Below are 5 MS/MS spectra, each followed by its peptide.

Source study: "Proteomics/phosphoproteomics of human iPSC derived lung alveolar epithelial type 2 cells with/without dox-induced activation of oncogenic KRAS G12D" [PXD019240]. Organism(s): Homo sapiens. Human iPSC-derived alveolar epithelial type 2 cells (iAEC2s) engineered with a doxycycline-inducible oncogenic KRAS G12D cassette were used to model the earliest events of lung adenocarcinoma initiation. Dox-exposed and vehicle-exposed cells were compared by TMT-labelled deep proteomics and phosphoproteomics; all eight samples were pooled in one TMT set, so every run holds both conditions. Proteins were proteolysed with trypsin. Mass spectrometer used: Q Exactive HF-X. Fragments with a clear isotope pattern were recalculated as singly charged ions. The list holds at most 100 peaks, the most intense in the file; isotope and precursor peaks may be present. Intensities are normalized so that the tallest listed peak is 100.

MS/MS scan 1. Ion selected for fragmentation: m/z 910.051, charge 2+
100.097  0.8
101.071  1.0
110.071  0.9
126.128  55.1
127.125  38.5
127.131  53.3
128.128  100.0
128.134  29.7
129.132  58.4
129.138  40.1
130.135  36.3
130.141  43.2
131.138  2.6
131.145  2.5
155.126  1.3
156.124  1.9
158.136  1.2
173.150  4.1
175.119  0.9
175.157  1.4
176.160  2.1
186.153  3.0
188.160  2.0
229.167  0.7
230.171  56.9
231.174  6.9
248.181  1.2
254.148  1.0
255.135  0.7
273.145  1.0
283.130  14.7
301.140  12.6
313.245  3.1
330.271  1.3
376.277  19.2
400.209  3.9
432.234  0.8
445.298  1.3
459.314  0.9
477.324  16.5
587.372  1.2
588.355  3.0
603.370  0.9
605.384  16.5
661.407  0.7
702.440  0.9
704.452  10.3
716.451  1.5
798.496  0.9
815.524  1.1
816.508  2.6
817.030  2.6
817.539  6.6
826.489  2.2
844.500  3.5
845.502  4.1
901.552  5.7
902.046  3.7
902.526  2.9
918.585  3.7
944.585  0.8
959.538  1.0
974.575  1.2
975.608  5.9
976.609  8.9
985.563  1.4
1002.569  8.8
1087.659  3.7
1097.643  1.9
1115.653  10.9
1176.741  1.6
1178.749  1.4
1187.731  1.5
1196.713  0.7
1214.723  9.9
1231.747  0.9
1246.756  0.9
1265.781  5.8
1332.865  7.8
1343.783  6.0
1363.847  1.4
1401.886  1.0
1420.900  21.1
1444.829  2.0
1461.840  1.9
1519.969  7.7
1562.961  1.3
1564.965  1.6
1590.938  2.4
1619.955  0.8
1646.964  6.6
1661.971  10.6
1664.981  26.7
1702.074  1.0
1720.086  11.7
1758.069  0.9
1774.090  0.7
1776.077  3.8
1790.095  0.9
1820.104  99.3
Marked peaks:
imm Q 101.071
reporter ion 126.128
reporter ion 127.125
reporter ion 127.131
reporter ion 128.128
reporter ion 128.134
reporter ion 129.132
reporter ion 129.138
reporter ion 130.135
reporter ion 130.141
reporter ion 131.138
reporter ion 131.145
tag ion 230.171
tag ion isotope 231.174
y1 376.277
y2-H2O 459.314
y2 477.324
y3-H2O 587.372
y3-NH3 588.355
y3 605.384
y4 704.452
a5 816.508
y5 817.539
b5-H2O 826.489
b5 844.500
y6 918.585
a7 974.575
y7 975.608
b7 1002.569
a8 1087.659
b8-H2O 1097.643
b8 1115.653
b9-H2O 1196.713
b9 1214.723
Sequence: [+229.1629]-SLVSK[+100.0160]GTLVQTK[+229.1629], probability 85%; something unlisted, probability 15%

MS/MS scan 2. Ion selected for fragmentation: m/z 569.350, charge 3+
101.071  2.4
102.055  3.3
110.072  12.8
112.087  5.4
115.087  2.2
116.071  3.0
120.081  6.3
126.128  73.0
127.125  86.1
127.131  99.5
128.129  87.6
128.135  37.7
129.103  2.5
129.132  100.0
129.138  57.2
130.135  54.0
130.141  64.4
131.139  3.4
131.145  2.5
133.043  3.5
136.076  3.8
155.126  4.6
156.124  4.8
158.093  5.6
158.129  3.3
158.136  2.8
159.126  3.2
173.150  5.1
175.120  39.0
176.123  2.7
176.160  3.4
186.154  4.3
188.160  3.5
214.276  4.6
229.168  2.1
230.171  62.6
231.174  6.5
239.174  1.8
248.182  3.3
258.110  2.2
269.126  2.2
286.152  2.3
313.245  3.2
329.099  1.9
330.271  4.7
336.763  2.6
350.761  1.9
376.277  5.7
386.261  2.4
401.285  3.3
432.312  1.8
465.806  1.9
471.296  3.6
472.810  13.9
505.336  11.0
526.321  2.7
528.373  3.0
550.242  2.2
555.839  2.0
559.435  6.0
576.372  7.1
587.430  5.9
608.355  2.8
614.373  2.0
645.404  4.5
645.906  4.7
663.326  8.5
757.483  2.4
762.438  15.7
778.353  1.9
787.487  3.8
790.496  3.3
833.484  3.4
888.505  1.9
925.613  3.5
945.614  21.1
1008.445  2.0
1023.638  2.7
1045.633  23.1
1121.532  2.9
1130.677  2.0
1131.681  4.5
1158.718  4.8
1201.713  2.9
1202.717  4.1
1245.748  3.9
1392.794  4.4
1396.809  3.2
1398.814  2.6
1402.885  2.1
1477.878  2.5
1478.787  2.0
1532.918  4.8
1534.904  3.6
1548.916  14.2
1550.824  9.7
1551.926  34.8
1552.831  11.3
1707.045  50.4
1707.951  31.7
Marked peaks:
imm E 102.055
imm R-NH3 112.087
imm F 120.081
reporter ion 126.128
reporter ion 127.125
reporter ion 127.131
reporter ion 128.129
reporter ion 128.135
reporter ion 129.132
reporter ion 129.138
reporter ion 130.135
reporter ion 130.141
reporter ion 131.139
reporter ion 131.145
y1-NH3 158.093
y1 175.120
y1 isotope 176.123
tag ion 230.171
tag ion isotope 231.174
int. AAD 258.110
y2-H2O 286.152
a1 330.271
y6++ 472.810
b2 505.336
int. AVK[+229.1629] 528.373
b3 576.372
b8++ 645.404
b8++ isotope 645.906
y4-NH3 757.483
b5 762.438
y8 1130.677
y9 1201.713
y9 isotope 1202.717
b9 1402.885
Sequence: K[+229.1629]FAADAVK[+229.1629]LER, probability 95%

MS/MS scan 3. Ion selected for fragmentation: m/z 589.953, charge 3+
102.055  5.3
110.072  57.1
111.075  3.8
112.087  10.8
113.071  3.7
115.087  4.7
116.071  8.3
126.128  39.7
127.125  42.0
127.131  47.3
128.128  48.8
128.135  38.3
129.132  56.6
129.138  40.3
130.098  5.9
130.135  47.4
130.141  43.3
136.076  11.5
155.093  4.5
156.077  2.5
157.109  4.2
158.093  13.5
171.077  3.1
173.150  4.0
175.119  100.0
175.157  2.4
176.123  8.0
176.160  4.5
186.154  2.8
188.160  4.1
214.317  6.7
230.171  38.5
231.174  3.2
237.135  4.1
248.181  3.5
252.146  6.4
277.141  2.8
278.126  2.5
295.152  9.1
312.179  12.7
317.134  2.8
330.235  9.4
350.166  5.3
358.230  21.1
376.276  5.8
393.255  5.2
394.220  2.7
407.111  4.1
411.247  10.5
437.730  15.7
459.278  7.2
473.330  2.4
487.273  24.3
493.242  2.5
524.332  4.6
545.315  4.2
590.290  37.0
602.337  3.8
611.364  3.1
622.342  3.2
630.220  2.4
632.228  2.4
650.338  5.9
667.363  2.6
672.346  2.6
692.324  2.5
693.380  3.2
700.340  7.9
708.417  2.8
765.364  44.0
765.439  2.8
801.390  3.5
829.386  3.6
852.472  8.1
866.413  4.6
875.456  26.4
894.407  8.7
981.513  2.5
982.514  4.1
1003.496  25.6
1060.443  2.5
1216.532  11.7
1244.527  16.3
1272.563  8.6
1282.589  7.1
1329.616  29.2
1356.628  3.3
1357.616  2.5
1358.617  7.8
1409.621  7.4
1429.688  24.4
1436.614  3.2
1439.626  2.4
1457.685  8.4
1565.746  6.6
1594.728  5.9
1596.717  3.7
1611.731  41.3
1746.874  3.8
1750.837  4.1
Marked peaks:
imm E 102.055
imm H 110.072
imm H isotope 111.075
imm R-NH3 112.087
reporter ion 126.128
reporter ion 127.125
reporter ion 127.131
reporter ion 128.128
reporter ion 128.135
reporter ion 129.132
reporter ion 129.138
reporter ion 130.135
reporter ion 130.141
imm Y 136.076
y1-H2O 157.109
y1-NH3 158.093
y1 175.119
y1 isotope 176.123
tag ion 230.171
tag ion isotope 231.174
int. VH 237.135
y2-NH3 295.152
y2 312.179
a1 330.235
b1 358.230
y3-NH3 394.220
y3 411.247
a2 459.278
b2 487.273
y9-H2O++ 493.242
y4 524.332
y5 611.364
a3 622.342
b3 650.338
y6 708.417
b4 765.364
y7 765.439
y8 852.472
y9 1003.496
b7 1060.443
a9 1216.532
b9 1244.527
Sequence: [+229.1629]-QEYDESGPSIVHR and a sodium ion in place of a proton (+21.982 Da), position not fixed by the fragments, probability 90%

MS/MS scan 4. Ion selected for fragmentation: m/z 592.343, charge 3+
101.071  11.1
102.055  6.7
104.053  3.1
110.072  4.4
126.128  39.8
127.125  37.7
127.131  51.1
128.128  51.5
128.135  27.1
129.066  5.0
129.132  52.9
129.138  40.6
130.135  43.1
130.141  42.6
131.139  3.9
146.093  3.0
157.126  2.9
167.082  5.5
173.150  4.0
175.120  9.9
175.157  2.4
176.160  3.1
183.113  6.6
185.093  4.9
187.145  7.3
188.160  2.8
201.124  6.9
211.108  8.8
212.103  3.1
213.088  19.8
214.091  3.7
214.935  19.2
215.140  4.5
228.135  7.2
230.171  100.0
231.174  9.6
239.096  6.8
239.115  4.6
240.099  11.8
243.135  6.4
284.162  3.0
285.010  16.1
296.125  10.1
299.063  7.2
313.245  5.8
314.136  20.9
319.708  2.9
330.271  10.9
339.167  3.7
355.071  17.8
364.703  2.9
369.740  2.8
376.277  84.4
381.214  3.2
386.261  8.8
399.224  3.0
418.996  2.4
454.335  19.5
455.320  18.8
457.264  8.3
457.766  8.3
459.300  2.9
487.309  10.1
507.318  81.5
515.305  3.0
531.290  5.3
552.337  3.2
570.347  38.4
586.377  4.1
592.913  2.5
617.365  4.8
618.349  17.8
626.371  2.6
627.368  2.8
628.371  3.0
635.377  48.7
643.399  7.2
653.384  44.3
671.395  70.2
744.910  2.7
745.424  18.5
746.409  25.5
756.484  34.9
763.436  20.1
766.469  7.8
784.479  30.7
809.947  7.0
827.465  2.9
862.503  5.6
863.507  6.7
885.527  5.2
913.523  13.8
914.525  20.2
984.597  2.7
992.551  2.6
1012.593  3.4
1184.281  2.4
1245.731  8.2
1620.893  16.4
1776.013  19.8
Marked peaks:
imm Q 101.071
imm E 102.055
imm M 104.053
reporter ion 126.128
reporter ion 127.125
reporter ion 127.131
reporter ion 128.128
reporter ion 128.135
reporter ion 129.132
reporter ion 129.138
reporter ion 130.135
reporter ion 130.141
reporter ion 131.139
int. PD-CO 185.093
int. TI-CO 187.145
int. PD 213.088
int. PD isotope 214.091
int. TI 215.140
int. VQ 228.135
tag ion 230.171
tag ion isotope 231.174
int. IE 243.135
int. PDT-H2O 296.125
int. PDT 314.136
a1 330.271
y1 376.277
b2 455.320
b6++ 457.264
b6++ isotope 457.766
y2 507.318
b3-H2O 552.337
b3 570.347
y3-H2O 617.365
y3-NH3 618.349
y3 635.377
a4 643.399
b4-H2O 653.384
b4 671.395
y4-H2O 745.424
y4-NH3 746.409
a5 756.484
y4 763.436
b5-H2O 766.469
b5 784.479
y5 862.503
a6 885.527
b6 913.523
a7 984.597
b7 1012.593
Sequence: K[+229.1629]PDTIEVQQMK[+229.1629], probability 99%

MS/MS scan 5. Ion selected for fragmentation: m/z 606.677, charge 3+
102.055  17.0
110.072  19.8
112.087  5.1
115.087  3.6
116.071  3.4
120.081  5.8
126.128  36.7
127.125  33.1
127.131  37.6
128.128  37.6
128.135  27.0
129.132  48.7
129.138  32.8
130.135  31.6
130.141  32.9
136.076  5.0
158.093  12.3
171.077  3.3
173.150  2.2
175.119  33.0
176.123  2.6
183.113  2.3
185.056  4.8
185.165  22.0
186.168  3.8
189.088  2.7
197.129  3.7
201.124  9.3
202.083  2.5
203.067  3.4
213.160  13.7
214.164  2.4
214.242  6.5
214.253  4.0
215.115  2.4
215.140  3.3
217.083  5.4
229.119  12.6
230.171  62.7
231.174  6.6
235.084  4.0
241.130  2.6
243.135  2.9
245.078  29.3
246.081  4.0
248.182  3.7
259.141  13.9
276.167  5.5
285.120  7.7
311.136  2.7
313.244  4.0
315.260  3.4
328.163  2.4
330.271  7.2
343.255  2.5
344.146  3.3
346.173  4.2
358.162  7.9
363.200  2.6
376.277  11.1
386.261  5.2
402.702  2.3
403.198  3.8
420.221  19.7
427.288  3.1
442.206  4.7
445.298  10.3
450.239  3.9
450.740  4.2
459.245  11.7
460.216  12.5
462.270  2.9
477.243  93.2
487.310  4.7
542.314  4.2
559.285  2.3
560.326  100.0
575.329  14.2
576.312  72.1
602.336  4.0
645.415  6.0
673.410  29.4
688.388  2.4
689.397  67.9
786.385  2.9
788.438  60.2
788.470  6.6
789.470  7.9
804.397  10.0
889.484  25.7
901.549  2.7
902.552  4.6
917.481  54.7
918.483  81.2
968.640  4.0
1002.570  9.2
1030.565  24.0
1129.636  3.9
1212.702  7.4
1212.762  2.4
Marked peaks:
imm E 102.055
imm R-NH3 112.087
reporter ion 126.128
reporter ion 127.125
reporter ion 127.131
reporter ion 128.128
reporter ion 128.135
reporter ion 129.132
reporter ion 129.138
reporter ion 130.135
reporter ion 130.141
y1-NH3 158.093
int. ST-H2O 171.077
y1 175.119
y1 isotope 176.123
int. SD-H2O 185.056
int. IV-CO 185.165
int. IV-CO isotope 186.168
int. ST 189.088
int. DI-CO 201.124
int. GGS 202.083
int. SD 203.067
int. IV 213.160
int. IV isotope 214.164
int. EI-CO 215.140
int. DE-CO 217.083
int. DI 229.119
tag ion 230.171
tag ion isotope 231.174
int. EI 243.135
int. DE 245.078
int. DE isotope 246.081
y2-NH3 259.141
y2 276.167
a1 330.271
int. DID 344.146
y3-NH3 346.173
int. IDE 358.162
y3 363.200
y4-NH3 403.198
y4 420.221
b2-H2O 427.288
b2 445.298
b6-H2O++ 450.239
b6-H2O++ isotope 450.740
b6++ 459.245
y5-NH3 460.216
y5 477.243
b3-H2O 542.314
y6-NH3 559.285
b3 560.326
y6 576.312
a4 645.415
b4 673.410
y7 689.397
b5 788.438
y8 788.470
a6 889.484
y9 901.549
b6 917.481
a7 1002.570
b7 1030.565
b8 1129.636
Sequence: K[+229.1629]SDIDEIVLVGGSTR, probability 95%